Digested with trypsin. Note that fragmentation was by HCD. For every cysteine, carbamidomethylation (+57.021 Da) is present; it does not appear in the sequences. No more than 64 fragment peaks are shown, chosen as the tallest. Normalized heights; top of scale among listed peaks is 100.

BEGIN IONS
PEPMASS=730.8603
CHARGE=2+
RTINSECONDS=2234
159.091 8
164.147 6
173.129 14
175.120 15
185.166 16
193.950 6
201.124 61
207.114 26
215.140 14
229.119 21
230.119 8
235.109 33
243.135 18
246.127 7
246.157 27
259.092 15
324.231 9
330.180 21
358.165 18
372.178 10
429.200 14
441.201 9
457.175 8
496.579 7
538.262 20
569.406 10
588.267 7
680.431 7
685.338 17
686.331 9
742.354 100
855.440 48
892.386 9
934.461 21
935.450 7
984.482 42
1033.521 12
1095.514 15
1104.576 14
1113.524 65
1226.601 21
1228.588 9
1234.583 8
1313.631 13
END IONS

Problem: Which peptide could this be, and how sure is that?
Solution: FSIEELGFYEAR - 99%

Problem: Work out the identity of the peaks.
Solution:
| m/z | ion |
|---|---|
| 173.13 | int(SI-CO) |
| 175.12 | y(1) |
| 201.12 | int(SI) |
| 207.11 | a(2) |
| 215.14 | int(IE-CO) |
| 235.11 | b(2) |
| 243.14 | int(IE) |
| 246.16 | y(2) |
| 259.09 | int(EE) |
| 330.18 | b(3)-H2O |
| 372.18 | int(IEE) |
| 429.20 | int(EELG) |
| 538.26 | y(4) |
| 588.27 | b(5)-H2O |
| 685.34 | y(5) |
| 742.35 | y(6) |
| 855.44 | y(7) |
| 984.48 | y(8) |
| 1095.51 | y(9)-H2O |
| 1113.52 | y(9) |
| 1226.60 | y(10) |
| 1313.63 | y(11) |

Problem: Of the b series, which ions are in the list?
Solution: b2.

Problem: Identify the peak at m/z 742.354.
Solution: The peak at m/z 742.354 is assigned to y(6), which represents the last 6 residues (GFYEAR), charge 1+.